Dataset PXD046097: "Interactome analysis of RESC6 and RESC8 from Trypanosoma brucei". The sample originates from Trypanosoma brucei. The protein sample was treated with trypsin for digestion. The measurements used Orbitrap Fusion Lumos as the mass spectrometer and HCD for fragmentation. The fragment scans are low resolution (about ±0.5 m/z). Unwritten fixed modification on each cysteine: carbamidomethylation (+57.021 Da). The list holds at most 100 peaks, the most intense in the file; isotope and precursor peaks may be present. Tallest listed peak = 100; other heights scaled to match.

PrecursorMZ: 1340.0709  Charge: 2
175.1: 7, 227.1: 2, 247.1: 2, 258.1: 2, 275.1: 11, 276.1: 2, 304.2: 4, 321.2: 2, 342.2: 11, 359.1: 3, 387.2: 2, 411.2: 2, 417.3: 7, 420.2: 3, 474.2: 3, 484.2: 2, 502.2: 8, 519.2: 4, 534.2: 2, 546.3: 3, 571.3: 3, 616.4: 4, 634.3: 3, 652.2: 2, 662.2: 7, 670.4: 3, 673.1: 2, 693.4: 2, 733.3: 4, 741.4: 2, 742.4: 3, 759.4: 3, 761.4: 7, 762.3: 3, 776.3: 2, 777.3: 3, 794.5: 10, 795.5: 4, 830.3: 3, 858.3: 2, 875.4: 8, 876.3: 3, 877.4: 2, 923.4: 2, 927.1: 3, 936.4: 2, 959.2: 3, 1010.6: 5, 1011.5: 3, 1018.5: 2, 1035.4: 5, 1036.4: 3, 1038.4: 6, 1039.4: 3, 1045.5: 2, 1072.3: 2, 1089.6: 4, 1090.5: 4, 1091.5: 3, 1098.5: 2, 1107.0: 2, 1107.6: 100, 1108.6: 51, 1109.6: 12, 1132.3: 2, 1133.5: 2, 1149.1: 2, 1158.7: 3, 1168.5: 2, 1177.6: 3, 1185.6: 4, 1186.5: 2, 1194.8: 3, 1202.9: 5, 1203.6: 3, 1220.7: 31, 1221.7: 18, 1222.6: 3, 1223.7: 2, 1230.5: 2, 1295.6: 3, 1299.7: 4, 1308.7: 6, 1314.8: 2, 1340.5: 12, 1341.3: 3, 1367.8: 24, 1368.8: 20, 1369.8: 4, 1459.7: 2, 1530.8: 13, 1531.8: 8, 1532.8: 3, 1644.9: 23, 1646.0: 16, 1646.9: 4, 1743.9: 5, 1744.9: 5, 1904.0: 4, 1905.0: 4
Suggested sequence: NCPEDCCVNYFLPSETFELER
Confidence: confident
Modifications: only the fixed ones
Molecular formula: C114H167N29O40S3
Bond coverage: 17 of 20
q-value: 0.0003
Observed mass: 2678.127 Da
Fragment matches: y1 175.1, y2 304.2, y3 417.3, y4 546.3, y5 693.4, y6 794.5, y7 923.4, y8 1010.6, y9 1107.6, y10 1220.7, y11 1367.8, y12 1530.8, y13 1644.9, y14 1743.9, y15 1904.0, b2 275.1, b5 616.4, b6 776.3, b7 936.4, b8 1035.4, b11 1459.7, y6-NH3 777.3, y9-H2O 1089.6, b2-NH3 258.1, b4-NH3 484.2, b6-NH3 759.4, b8-NH3 1018.5, b9-NH3 1132.3, a2 247.1, y6 isotope 795.5, y8 isotope 1011.5, b8 isotope 1036.4, y9 isotope 1108.6, y10 isotope 1221.7, y11 isotope 1368.8, y12 isotope 1531.8, y13 isotope 1646.0, y14 isotope 1744.9, y15 isotope 1905.0